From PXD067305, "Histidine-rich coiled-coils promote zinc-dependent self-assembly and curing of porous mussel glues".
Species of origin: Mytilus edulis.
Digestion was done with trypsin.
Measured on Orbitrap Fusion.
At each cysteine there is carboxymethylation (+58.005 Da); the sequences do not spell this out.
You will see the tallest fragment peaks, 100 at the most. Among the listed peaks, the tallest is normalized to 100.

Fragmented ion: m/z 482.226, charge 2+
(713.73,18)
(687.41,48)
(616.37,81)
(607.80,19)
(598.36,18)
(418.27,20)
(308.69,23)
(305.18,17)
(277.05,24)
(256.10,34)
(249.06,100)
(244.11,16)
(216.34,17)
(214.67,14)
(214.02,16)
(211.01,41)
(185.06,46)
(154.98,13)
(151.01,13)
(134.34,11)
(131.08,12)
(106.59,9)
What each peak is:
ion	m/z
y3	305.18
y4	418.27
y6	616.37
y6++	308.69
y7	687.41
b2	277.05
y6-H2O	598.36
a2	249.06
Ranked matches:
1. DCAPTIGTK, almost certain
Modifications: only the fixed ones
Formula: C39H66N10O16S
Monoisotopic mass: 962.4379 Da
Cleavages seen: 4 of 8
From protein: ATP1B (MEDL_63627, A0A8S3V676)
Residues the ladder does not order: D1-C2, P4-T5, G7-K9